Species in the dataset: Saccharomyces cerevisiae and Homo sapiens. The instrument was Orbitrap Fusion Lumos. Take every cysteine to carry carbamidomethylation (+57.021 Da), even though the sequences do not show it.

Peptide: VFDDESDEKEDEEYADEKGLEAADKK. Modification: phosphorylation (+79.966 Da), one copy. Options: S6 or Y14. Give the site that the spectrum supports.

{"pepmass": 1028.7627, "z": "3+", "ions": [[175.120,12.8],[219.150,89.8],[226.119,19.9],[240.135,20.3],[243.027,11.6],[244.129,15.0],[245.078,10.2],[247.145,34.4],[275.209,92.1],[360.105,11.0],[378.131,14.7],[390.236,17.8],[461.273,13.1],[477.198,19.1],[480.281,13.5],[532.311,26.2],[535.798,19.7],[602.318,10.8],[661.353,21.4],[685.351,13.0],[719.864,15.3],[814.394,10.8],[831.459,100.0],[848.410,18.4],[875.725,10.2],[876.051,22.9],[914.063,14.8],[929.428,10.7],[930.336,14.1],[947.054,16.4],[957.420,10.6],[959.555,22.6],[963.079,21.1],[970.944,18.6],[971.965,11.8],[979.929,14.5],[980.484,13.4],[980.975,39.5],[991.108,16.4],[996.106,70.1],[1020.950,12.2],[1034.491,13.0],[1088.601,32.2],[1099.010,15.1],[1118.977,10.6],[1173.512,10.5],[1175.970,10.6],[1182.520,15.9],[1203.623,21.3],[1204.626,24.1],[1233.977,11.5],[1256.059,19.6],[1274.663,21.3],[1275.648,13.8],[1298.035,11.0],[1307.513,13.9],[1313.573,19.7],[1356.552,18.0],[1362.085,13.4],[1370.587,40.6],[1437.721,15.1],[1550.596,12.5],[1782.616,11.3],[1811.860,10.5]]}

Agreement with y15++ at 848.410, y19++ at 1099.010 and y13 at 1437.721 is found for S6 but not for Y14. The modification is placed on S6, which gives VFDDES(+79.97)DEKEDEEYADEKGLEAADKK.

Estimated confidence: secure
Identified fragments:
219.150 a2
244.129 int(DK)
245.078 int(DE)
247.145 b2
275.209 y2
360.105 int(DDE)
378.131 int(FDD)
390.236 y3
461.273 y4
477.198 b4
480.281 y9++
532.311 y5
535.798 y10-H2O++
602.318 y11++
661.353 y6
831.459 y8
848.410 y15++
959.555 y9
996.106 p-H3PO4+++
1034.491 y18++
1088.601 y10
1099.010 y19++
1203.623 y11
1204.626 y11 13C
1274.663 y12
1275.648 y12 13C
1356.552 b24-H3PO4++
1370.587 y24-H3PO4++
1437.721 y13